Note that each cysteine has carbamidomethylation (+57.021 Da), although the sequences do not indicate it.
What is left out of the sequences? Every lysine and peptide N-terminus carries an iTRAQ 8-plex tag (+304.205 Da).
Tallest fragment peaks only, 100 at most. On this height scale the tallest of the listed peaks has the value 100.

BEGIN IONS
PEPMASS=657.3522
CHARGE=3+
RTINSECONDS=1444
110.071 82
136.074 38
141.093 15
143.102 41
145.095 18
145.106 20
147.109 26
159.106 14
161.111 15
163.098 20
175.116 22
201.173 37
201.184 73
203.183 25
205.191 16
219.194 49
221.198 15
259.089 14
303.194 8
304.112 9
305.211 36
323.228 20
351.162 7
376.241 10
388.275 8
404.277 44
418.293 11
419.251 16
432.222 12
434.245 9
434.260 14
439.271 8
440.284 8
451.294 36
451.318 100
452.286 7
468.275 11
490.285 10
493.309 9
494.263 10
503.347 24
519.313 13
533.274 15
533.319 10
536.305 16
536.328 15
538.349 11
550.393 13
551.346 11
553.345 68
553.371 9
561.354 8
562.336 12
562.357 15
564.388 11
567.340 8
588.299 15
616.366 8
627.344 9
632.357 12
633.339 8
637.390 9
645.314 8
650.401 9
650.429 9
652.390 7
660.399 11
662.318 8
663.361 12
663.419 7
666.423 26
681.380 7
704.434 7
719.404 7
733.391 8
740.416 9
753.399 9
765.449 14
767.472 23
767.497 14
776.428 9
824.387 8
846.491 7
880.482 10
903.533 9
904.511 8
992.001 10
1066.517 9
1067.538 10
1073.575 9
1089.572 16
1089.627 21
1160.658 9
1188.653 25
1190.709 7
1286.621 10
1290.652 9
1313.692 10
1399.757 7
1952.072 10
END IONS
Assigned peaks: 110.071 (imm. H), 553.345 (y5), 404.277 (b1), 305.211 (cleaved tag), 666.423 (y6), 503.347 (b2), 767.472 (y7), 175.116 (y1), 536.328 (y5-NH3), 765.449 (b4), 880.482 (b5), 1286.621 (b9-H2O), 650.429 (b3), 1073.575 (y10-NH3), 1066.517 (b7), 439.271 (y4-NH3)
Rank 1: VVFDDEGHTLPPLAR 90%
Molecular formula: C82[13C]7H140N23[15N]O26
Monoisotopic mass: 1969.0576 Da
Explained intensity: 24%
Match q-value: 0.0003
Stretches of unproven order: E6-G7, P11-A14

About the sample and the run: Source organism: Arachis hypogaea. Recorded for this sample: run type: fraction series; material: shell; extract: high-pH reversed-phase peptide fraction; itraq channels: mixed treatment conditions. Protease used: trypsin. The instrument in this experiment was TripleTOF 5600.